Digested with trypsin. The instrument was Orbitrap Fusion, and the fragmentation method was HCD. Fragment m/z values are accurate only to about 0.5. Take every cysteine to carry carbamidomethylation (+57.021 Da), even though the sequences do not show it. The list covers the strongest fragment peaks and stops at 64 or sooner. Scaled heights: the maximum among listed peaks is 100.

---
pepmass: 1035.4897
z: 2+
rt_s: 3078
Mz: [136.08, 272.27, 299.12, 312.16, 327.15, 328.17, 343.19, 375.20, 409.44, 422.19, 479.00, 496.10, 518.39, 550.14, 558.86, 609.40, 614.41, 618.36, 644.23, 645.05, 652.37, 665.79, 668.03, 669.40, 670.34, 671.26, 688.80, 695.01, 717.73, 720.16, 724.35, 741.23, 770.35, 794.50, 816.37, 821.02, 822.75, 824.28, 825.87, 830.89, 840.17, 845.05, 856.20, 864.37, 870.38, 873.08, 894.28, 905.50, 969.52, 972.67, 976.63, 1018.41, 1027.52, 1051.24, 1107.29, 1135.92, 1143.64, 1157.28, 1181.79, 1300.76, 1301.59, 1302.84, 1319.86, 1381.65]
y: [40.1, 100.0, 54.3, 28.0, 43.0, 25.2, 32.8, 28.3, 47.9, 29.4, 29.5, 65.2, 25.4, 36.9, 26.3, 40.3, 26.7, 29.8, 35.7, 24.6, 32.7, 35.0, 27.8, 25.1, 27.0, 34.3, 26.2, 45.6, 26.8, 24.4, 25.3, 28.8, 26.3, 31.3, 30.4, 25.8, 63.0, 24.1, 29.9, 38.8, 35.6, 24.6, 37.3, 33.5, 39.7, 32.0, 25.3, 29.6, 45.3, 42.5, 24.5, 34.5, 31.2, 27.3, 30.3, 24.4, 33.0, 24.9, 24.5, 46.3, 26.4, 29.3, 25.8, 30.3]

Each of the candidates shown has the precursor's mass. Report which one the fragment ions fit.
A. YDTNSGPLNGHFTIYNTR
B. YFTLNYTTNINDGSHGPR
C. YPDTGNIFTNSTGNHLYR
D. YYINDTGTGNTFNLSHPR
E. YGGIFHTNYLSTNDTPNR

Best fit: D
Looking at matched b and y ions, we get 3 for A, 1 for B, 1 for C, 10 for D and 1 for E.

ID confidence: near certain
Identified fragments:
ion	m/z
y2	272.27
y4	496.10
a2	299.12
y3	409.44
y12	1300.76
b2	327.15
y5	609.40
y7	870.38
b5-NH3	652.37
y15(2+)	816.37
b3-H2O	422.19
y12 13C	1301.59
b6	770.35
b5	669.40